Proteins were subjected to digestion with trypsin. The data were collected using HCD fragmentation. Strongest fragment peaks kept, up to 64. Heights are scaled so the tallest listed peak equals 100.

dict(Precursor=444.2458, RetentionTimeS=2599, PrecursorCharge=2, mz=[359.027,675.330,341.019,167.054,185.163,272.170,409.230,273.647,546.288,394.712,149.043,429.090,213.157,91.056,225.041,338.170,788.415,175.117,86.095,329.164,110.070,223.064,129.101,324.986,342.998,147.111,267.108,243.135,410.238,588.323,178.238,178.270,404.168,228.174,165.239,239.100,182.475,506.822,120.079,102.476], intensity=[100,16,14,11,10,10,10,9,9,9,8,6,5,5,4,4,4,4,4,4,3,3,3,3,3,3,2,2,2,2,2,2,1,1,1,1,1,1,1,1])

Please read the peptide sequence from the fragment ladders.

Precursor at m/z 444.2458 and 2+, hence neutral mass 886.477 Da.

y ladder (C-terminus first), start = water + proton (19.018):
y1 175.117: +156.099 = R
y2 272.170: +97.053 = P
y3 409.230: +137.060 = H
y4 546.288: +137.058 = H
y5 675.330: +129.042 = E
y6 788.415: +113.085 = L/I
Last y -> MH+ (whole peptide): 99.07 = V

VLEHHPR matches; calculated mass 886.477 Da. Telling L from I takes more than these masses.

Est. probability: 99%
Fragment matches: y1+ +R (175.117); y2+ +P (272.170); y3+ +H (409.230); y4+ +H (546.288); y4++ (273.647); y5+ +E (675.330); y5++ (338.170); y6+ +L (788.415); y6++ (394.712); b2+ +VL (213.157); y5-H2O++ (329.164); a2+ (185.163); int EHH (404.168); imm. L/I (86.095); imm. H (110.070)